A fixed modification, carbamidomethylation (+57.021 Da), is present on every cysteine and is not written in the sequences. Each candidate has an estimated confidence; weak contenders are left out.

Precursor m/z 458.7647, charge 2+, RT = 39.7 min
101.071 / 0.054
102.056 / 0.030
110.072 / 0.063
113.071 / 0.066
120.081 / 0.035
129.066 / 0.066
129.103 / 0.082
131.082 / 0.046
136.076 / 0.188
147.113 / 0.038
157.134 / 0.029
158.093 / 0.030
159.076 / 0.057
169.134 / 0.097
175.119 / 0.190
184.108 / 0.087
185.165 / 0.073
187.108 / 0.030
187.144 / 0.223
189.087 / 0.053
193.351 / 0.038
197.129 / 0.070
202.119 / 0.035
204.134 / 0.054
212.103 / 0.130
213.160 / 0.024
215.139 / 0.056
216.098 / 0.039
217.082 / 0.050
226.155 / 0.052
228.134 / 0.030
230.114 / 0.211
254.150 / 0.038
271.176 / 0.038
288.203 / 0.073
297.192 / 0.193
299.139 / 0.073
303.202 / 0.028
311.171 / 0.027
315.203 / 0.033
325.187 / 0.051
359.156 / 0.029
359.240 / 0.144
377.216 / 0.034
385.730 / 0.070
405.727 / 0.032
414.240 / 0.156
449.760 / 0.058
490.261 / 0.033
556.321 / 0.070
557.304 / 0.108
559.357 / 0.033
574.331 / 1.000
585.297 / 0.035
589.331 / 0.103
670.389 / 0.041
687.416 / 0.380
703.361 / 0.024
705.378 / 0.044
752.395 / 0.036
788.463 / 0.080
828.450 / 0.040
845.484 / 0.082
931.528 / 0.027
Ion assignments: 175.119 y1 +R; 288.203 y2 +L; 359.240 y3 +A; 574.331 y5 +NT; 687.416 y6 +L; 788.463 y7 +T; 845.484 y8 +G; 129.066 b2 +AG; 230.114 b3 +T; 158.093 y1-NH3; 271.176 y2-NH3; 556.321 y5-H2O; 557.304 y5-NH3; 670.389 y6-NH3; 385.730 y7-H2O++; 828.450 y8-NH3; 414.240 y8-H2O++; 212.103 b3-H2O; 325.187 b4-H2O; 101.071 a2; 202.119 a3; 449.760 prec-H2O++; 131.082 internal GT-CO; 159.076 internal GT; 187.144 internal TL-CO; 197.129 internal TL-H2O; 215.139 internal TL; 216.098 internal NT; 228.134 internal LN
Call: AGTLNTALR
ID confidence: 0.99
Mods: none | Molecular formula: C38H69N13O13 | Calculated monoisotopic mass: 915.5138 Da | Precursor error: +1.2 ppm | Protein's organism: Homo sapiens | Observed mass: 915.515 Da

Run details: Source species: Homo sapiens. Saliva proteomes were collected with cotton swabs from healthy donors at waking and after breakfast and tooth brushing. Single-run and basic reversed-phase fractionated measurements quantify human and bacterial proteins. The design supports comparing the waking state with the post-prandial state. Recorded for this sample: material: saliva; clinical group: healthy; fraction: 6. MS/MS fragmentation: HCD.